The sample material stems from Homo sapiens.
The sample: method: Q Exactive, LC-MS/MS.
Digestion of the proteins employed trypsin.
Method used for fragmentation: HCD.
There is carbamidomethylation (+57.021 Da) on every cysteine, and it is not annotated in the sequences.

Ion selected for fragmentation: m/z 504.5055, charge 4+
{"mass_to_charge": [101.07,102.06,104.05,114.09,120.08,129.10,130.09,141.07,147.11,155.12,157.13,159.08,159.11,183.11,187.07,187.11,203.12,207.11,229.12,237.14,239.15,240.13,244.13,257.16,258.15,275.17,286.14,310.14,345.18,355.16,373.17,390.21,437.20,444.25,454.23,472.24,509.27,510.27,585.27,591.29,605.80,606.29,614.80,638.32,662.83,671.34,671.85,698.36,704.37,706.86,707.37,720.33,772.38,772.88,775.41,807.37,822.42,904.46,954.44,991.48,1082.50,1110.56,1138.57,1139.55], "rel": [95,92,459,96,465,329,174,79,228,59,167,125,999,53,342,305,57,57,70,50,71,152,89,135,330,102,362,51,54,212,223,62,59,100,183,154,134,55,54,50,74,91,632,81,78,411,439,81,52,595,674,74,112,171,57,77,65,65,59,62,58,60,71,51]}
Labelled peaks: 101.07 is Imm-Q; 102.06 is Imm-E; 104.05 is Imm-M; 120.08 is Imm-F; 129.10 is y1-H2O; 130.09 is y1-NH3; 147.11 is y1; 159.08 is int GE-CO; 159.11 is a2; 187.07 is int GE; 187.11 is b2; 229.12 is int EV; 244.13 is b3; 257.16 is y2-H2O; 258.15 is y2-NH3; 275.17 is y2; 286.14 is int VGE; 345.18 is a4; 355.16 is b4-H2O; 373.17 is b4; 444.25 is a5; 454.23 is b5-H2O; 472.24 is b5; 509.27 is y4; 585.27 is b6-H2O; 591.29 is y15(3+); 605.80 is y10-H2O(2+); 606.29 is y10-NH3(2+); 614.80 is y10(2+); 638.32 is y5; 662.83 is y11-NH3(2+); 671.34 is y11(2+); 671.85 is y11(2+) M+1; 698.36 is y12-NH3(2+); 706.86 is y12(2+); 707.37 is y12(2+) M+1; 772.38 is y13(2+); 772.88 is y13(2+) M+1
Possible identities:
- SVGEVMAIGRTFEESFQK, very high
Modified residues: none; Formula: C88H139N23O29S; Monoisotopic mass: 2013.9830 Da; Precursor mass error: +4.9 ppm; Explained intensity: 84%; Backbone bonds with an ion: 11 of 17; Source protein: Carbamoyl-phosphate synthase [ammonia], mitochondrial (CPS1, P31327); Species: Homo sapiens; Measured neutral mass: 2013.993 Da; Order not shown by the fragments: S1-V2, G9-E13, S15-F16